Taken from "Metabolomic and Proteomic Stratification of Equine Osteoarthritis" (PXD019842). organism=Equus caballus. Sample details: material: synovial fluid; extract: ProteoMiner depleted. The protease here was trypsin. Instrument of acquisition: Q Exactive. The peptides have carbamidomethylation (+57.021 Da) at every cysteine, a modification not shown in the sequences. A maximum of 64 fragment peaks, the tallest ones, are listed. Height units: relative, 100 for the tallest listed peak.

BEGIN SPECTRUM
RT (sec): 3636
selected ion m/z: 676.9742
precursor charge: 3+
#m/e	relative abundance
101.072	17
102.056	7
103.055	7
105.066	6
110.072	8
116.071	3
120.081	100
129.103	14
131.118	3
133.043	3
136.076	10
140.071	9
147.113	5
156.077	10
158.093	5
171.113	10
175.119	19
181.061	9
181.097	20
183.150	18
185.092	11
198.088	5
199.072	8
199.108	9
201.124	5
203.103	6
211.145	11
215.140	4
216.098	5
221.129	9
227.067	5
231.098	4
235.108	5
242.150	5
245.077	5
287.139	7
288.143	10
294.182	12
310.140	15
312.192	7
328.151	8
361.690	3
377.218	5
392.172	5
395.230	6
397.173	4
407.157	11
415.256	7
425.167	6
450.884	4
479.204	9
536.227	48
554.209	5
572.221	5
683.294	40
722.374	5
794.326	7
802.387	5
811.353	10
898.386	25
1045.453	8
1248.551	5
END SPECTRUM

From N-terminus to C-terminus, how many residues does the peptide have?
Residue count: 18.

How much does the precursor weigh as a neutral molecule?
The m/z less the proton mass (1.00728), all multiplied by 3, is 2027.901 Da.

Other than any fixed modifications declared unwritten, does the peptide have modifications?
No reportable modification.

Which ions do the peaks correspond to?
175.119  y1 +R
392.172  y3 +CG
479.204  y4 +S
536.227  y5 +G
683.294  y6 +F
811.353  y7 +Q
898.386  y8 +S
1045.453  y9 +F
245.077  b2 +ED
572.221  b5 +PTE
158.093  y1-NH3
231.098  y4-H2O^2
794.326  y7-NH3
397.173  y7-H2O^2
227.067  b2-H2O
425.167  b4-H2O
554.209  b5-H2O
102.056  a1
171.113  int. PT-CO
181.097  int. PT-H2O
183.150  int. PL-CO
185.092  int. TT-H2O
198.088  int. SQ-H2O
199.108  int. PT
203.103  int. TT
211.145  int. PL
215.140  int. LT
216.098  int. SQ
235.108  int. FS
294.182  int. PLT-H2O
310.140  int. PTE-H2O
312.192  int. PLT
328.151  int. PTE
101.072  immonium Q
120.081  immonium F
133.043  immonium C(cam)

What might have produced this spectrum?
EDPTEPLTTFSQFGSCGR (near certain, 99%)

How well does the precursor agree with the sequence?
Calculated m/z: 676.9704; error: +5.6 ppm.